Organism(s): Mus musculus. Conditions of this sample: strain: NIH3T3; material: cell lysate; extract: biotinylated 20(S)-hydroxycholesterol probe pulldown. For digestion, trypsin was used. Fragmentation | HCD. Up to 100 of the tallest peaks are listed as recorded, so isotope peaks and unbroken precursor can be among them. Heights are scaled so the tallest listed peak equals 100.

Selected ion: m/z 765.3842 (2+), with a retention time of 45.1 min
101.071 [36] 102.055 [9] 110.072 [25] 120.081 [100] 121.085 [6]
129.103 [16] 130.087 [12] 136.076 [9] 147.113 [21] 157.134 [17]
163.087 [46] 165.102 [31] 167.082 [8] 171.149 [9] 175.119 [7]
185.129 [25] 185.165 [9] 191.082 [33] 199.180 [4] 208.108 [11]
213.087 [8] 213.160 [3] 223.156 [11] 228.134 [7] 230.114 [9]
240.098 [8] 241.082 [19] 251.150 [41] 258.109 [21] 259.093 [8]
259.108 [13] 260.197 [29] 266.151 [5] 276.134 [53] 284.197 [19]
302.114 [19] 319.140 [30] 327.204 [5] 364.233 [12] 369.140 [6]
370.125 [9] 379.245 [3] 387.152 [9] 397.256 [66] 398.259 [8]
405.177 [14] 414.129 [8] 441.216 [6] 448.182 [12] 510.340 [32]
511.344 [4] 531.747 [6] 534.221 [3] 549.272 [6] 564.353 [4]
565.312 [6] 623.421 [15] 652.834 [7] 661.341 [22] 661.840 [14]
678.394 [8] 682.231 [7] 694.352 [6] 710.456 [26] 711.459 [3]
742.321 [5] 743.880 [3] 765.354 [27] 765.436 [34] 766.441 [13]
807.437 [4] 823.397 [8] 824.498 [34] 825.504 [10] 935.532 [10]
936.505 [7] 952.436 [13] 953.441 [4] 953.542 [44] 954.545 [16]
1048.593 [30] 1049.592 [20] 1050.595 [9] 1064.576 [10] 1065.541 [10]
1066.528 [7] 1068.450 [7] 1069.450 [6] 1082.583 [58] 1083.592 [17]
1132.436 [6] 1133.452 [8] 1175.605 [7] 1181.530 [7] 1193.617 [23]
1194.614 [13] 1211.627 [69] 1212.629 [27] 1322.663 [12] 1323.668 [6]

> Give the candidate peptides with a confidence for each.
(carb)-FQEEENSLLHLK
Confidence in the match: fairly high, 85%
Competing matches: -

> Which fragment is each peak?
y1 at 147.11 | y2 at 260.20 | y3 at 397.26 | y4 at 510.34 | y5 at 623.42 | y6 at 710.46 | y7 at 824.50 | y8 at 953.54 | y9 at 1082.58 | y10 at 1211.63 | b1 at 191.08 | b2 at 319.14 | b3 at 448.18 | y1-H2O at 129.10 | y1-NH3 at 130.09 | y3-H2O at 379.25 | y8-H2O at 935.53 | y9-H2O at 1064.58 | y10-H2O at 1193.62 | y11-NH3 at 1322.66 | y11-H2O^2 at 661.34 | b2-NH3 at 302.11 | a1 at 163.09 | LH-CO internal at 223.16 | QE-CO internal at 230.11 | QE-H2O internal at 240.10 | EE-H2O internal at 241.08 | LH internal at 251.15 | QE internal at 258.11 | EE internal at 259.09 | LLH internal at 364.23 | QEE-H2O internal at 369.14 | QEE internal at 387.15 | Imm-Q at 101.07 | Imm-E at 102.06 | Imm-H at 110.07 | Imm-F at 120.08 | Imm-F+i at 121.09 | y3+i at 398.26 | y4+i at 511.34 | y11-H2O^2+i at 661.84 | y6+i at 711.46 | y7+i at 825.50 | y8+i at 954.55 | y9+i at 1083.59 | y10-H2O+i at 1194.61 | y10+i at 1212.63 | y11-NH3+i at 1323.67

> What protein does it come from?
Serum paraoxonase/arylesterase 2 (Pon2, Q62086), residues 145 to 156.

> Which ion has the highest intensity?
The identity of the m/z 120.081 peak is Imm-F: the immonium ion of phenylalanine.